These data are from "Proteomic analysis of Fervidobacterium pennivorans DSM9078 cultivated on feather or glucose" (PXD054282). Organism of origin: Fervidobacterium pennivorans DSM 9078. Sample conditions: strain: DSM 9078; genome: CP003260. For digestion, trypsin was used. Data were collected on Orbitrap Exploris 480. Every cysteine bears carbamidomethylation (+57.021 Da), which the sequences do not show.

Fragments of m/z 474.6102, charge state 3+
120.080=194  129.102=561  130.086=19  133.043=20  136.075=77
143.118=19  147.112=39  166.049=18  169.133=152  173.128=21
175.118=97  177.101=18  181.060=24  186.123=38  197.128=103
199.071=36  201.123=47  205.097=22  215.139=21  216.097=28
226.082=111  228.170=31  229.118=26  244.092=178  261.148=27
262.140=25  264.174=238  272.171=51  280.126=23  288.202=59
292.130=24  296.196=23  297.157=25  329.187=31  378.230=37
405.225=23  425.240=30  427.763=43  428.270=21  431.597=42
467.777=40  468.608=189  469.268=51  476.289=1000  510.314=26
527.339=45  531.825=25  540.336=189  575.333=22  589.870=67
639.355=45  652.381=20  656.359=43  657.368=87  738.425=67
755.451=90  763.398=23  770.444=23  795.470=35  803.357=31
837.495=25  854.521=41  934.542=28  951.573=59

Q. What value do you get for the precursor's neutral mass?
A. 1420.809 Da, where the mass equals 3 times (m/z − 1.00728).

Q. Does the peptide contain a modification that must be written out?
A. Negative.

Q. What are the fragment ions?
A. 175.118 -> y1 +R; 272.171 -> y2 +P; 428.270 -> y3 +R; 527.339 -> y4 +V; 264.174 -> y4^2; 755.451 -> y6 +VE; 378.230 -> y6^2; 854.521 -> y7 +V; 427.763 -> y7^2; 951.573 -> y8 +P; 476.289 -> y8^2; 540.336 -> y9^2 +K; 589.870 -> y10^2 +V; 431.597 -> y11^3 +N; 244.092 -> b2 +EN; 510.314 -> y4-NH3; 639.355 -> y5-NH3; 738.425 -> y6-NH3; 837.495 -> y7-NH3; 934.542 -> y8-NH3; 467.777 -> y8-NH3^2; 531.825 -> y9-NH3^2; 226.082 -> b2-H2O; 216.097 -> a2; 468.608 -> prec-H2O^3; 169.133 -> PV-CO internal; 197.128 -> PV internal; 201.123 -> VE-CO internal; 228.170 -> VK internal; 229.118 -> VE internal; 296.196 -> PVV internal; 425.240 -> PVVE internal

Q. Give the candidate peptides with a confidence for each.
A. ENVKPVVEVRPR
Estimated confidence: very strong
Alternative assignments: none found